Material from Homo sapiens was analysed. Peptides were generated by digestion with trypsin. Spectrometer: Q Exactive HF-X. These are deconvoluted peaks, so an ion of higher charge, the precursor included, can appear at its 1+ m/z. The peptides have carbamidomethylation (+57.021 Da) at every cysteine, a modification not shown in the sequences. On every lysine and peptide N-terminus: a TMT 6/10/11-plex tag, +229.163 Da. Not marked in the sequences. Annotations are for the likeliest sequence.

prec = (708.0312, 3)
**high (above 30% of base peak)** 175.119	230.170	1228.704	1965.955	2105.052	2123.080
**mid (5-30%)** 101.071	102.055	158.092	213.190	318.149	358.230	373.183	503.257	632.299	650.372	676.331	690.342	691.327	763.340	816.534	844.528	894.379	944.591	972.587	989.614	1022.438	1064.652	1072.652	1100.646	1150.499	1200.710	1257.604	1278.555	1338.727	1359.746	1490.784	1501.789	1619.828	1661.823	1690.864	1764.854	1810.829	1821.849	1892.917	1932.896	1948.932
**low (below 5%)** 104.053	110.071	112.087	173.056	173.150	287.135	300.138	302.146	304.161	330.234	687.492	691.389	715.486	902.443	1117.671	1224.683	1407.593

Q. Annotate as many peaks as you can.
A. 175.119 (y1), 304.161 (y2), 503.257 (y4), 632.299 (y5), 763.340 (y6), 894.379 (y7), 1022.438 (y8), 1150.499 (y9), 1278.555 (y10), 1407.593 (y11), 1764.854 (y12), 358.230 (b1), 715.486 (b2), 844.528 (b3), 972.587 (b4), 1100.646 (b5), 1228.704 (b6), 1359.746 (b7), 1490.784 (b8), 1619.828 (b9), 1690.864 (b10), 158.092 (y1-NH3), 287.135 (y2-NH3), 330.234 (a1), 687.492 (a2), 816.534 (a3), 944.591 (a4), 1072.652 (a5), 1200.710 (a6), 101.071 (Q immonium), 102.055 (E immonium), 104.053 (M immonium), 112.087 (R-NH3 immonium), 230.170 (intact tag)

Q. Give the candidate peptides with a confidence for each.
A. QKEQQQMMEAQER
Conf.: confident

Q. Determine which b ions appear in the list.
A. b1, b2, b3, b4, b5, b6, b7, b8, b9 and b10.

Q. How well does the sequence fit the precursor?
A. With a calculated m/z of 708.0310, the error comes to +0.2 ppm.

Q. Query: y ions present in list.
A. y1, y2, y4, y5, y6, y7, y8, y9, y10, y11 and y12.